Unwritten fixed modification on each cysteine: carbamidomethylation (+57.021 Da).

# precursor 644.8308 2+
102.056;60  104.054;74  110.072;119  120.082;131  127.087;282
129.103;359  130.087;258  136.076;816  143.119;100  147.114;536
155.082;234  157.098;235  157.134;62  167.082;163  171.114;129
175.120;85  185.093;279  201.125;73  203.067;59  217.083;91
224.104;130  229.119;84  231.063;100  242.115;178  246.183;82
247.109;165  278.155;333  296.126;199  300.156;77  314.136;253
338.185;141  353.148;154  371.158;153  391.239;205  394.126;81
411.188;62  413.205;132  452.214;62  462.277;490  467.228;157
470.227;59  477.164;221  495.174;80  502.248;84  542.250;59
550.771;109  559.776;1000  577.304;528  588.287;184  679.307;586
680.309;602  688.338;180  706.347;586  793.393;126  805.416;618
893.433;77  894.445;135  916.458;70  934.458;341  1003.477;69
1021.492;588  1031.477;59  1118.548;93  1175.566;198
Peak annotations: y1 147.11, y2 278.16, y3 391.24, y4 462.28, y5 577.30, y6 706.35, y7 805.42, y8 934.46, y9 1021.49, y10 1118.55, y10^2 559.78, y11 1175.57, y11^2 588.29, b2 171.11, y1-H2O 129.10, y1-NH3 130.09, y6-H2O 688.34, y9-H2O 1003.48, y9-H2O^2 502.25, y10-H2O^2 550.77, a2 143.12, GP-CO internal 127.09, GP internal 155.08, PS-CO internal 157.10, PS-H2O internal 167.08, PS internal 185.09, EV-CO internal 201.13, SE internal 217.08, GPS-H2O internal 224.10, EV internal 229.12, GPS internal 242.12, PSE-H2O internal 296.13, N[+0.9840]AL internal 300.16, PSE internal 314.14, GPSE internal 371.16, PSEV internal 413.21, PSEVE internal 542.25, Imm-E 102.06, Imm-M 104.05
Proposed sequence: IGPSEVEN[+0.9840]ALMK
Confidence: very strong
Runners-up: none
Molecular formula: C55H93N13O20S; Calculated mass: 1287.6381 Da; Intensity explained: 69%; Cleavages seen: 11 of 11; Stretches of unproven order: none

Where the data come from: Sample: Homo sapiens. Experimental condition: method: Q Exactive, LC-MS/MS. Proteins were subjected to digestion with trypsin. The technique used to fragment the peptides was HCD.